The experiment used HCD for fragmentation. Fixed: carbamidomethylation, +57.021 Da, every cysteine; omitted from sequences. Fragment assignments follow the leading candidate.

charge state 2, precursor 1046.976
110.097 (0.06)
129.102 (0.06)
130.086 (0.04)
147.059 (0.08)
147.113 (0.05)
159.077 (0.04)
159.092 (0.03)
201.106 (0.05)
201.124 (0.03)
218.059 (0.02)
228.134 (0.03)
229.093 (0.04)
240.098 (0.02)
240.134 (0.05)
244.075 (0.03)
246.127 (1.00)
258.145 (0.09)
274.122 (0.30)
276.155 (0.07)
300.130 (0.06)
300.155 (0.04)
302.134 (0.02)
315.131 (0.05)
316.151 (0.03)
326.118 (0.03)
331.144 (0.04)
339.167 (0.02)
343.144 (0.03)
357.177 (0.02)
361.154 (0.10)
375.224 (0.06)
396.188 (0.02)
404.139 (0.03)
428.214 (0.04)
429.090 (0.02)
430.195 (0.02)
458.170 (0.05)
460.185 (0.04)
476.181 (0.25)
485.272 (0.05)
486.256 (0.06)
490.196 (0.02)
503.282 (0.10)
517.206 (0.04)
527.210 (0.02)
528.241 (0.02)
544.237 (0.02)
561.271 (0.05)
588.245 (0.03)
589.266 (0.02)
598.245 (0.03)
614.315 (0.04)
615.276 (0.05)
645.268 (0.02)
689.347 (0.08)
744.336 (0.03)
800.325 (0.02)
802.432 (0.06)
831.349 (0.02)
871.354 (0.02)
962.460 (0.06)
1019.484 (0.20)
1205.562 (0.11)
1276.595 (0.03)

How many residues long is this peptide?
18 residues in total.

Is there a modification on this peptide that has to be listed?
Yes, carbamylation on the N-terminus.

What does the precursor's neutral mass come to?
Taking the proton mass 1.00728 off the m/z and then multiplying by 2 gives 2091.937 Da.

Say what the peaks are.
147.059: a1
159.092: imm(W)
218.059: internal GC
228.134: internal IN
229.093: internal NN
240.134: internal EK-H2O
246.127: a2
258.145: internal EK
274.122: b2
300.130: internal NNA
302.134: internal VSD
316.151: y3-NH3
331.144: internal GCL
339.167: internal EQV-H2O
343.144: b3-H2O
357.177: internal EQV
361.154: b3
404.139: internal WGC
430.195: internal SDIN
458.170: b4-H2O
460.185: internal GCLE
476.181: b4
485.272: internal QVEK
561.271: a5
589.266: b5
689.347: y6
744.336: y13-NH3²⁺
800.325: b7-NH3
802.432: y7
871.354: b8-NH3
962.460: y8
1019.484: y9
1205.562: y10
1276.595: y11

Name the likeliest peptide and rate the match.
- (carb)-MVSDINNAWGCLEQVEKG	99%

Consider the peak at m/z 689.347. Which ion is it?
Peak at m/z 689.347, assigned y6: the last 6 residues (EQVEKG), charge 1+.

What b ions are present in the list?
b2, b3, b4 and b5.

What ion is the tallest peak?
m/z: 246.127 | Ion: a2 | Description: the first 2 residues (MV), charge 1+, minus CO

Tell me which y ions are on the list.
y6, y7, y8, y9, y10 and y11.